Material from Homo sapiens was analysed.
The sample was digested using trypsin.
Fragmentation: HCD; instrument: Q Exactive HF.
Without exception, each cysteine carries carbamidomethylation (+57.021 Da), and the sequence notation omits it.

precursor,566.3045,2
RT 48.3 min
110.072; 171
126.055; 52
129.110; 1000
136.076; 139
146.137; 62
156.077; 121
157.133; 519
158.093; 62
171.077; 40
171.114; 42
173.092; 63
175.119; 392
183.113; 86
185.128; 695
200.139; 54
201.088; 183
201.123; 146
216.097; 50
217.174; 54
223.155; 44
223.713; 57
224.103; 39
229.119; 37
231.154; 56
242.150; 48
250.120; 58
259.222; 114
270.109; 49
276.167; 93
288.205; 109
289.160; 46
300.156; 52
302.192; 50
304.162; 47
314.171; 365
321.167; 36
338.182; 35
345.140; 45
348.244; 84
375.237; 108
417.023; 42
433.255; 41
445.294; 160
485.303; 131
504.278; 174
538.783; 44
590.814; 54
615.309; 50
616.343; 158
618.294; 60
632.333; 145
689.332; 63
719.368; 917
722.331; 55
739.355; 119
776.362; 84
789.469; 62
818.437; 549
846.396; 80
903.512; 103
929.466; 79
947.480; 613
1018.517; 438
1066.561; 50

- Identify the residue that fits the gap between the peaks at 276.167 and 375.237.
  Peak-to-peak difference 99.070; matches valine (V), residue mass 99.068.

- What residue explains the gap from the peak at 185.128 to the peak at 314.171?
  Measured gap 129.043 versus residue mass 129.043: a match to glutamate (E).

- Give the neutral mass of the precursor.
  That works out to 1130.594 Da: (m/z − 1.00728) × 2.

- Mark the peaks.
  a2: 157.13
y1-NH3: 158.09
AE-CO internal: 173.09
y1: 175.12
VT-H2O internal: 183.11
b2: 185.13
AE internal: 201.09
VT internal: 201.12
SQ internal: 216.10
EV internal: 229.12
y2: 276.17
AEV internal: 300.16
b3: 314.17
SQE internal: 345.14
y3: 375.24
y4: 504.28
y5-NH3: 615.31
y5: 632.33
y6: 719.37
y7: 818.44
y8-H2O: 929.47
y8: 947.48
y9: 1018.52

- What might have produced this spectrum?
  {"IAEVSQEVTR": 0.99}